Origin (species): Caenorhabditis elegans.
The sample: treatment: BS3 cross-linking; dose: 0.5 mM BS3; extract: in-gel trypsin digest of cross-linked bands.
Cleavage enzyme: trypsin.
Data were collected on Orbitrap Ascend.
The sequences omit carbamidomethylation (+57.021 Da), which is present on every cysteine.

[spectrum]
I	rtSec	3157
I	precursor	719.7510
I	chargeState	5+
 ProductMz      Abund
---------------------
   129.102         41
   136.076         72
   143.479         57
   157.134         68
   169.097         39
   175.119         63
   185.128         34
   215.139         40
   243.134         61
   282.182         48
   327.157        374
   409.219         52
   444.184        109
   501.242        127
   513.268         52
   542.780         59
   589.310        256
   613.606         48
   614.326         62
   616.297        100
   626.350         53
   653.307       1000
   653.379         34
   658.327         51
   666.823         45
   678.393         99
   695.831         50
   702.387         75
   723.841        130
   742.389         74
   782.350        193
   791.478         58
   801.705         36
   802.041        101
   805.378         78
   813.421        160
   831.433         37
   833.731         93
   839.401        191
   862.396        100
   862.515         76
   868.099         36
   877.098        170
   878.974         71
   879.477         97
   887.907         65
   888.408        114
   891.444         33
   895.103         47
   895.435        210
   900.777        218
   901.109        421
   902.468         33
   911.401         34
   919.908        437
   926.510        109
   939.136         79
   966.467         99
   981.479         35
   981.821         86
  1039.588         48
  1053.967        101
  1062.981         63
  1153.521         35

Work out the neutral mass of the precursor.
Neutral mass: 3593.719 Da; formula: (m/z − 1.00728) × 5.

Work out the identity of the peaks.
175.119 y1 +R | 409.219 y3 +YA | 653.307 y5 +PM[+15.9949] | 327.157 y5++ | 782.350 y6 +E | 895.435 y7 +L | 966.467 y8 +A | 878.974 y16++ | 444.184 b4 | 542.780 b10++ | 616.297 b11++ +M[+15.9949] | 666.823 b12++ +T | 723.841 b14++ +GG | 805.378 b15++ +Y | 862.396 b16++ +N | 919.908 b17++ +D | 613.606 b17+++ | 1053.967 b20++ +PGN | 801.705 b23+++ +KPA | 839.401 b24+++ +L | 877.098 b25+++ +I | 900.777 b26+++ +A | 981.479 b28+++ +LE | 589.310 y5-CH4SO | 831.433 y7-CH4SO | 902.468 y8-CH4SO | 911.401 b17-NH3++ | 157.134 int. AL-CO | 169.097 int. PA | 185.128 int. AL | 215.139 int. LE-CO | 243.134 int. LE | 282.182 int. PAL | 136.076 imm Y | 802.041 b23+++ M+1 | 879.477 y16++ M+1 | 901.109 b26+++ M+1 | 981.821 b28+++ M+1

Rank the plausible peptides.
RGDDVRTNGIM[+15.9949]TGGYNDPGNKPALIALEPM[+15.9949]YAR (confidence 99%)

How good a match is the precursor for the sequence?
Calculated m/z 719.7544 implies an error of -4.7 ppm.

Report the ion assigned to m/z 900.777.
The identity of the m/z 900.777 peak is b26+++: the first 26 residues (RGDDVRTNGIMTGGYNDPGNKPALIA), charge 3+.

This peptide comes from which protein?
Mitotic chromosome and X-chromosome-associated protein mix-1 (mix-1, Q09591), residues 667 to 699.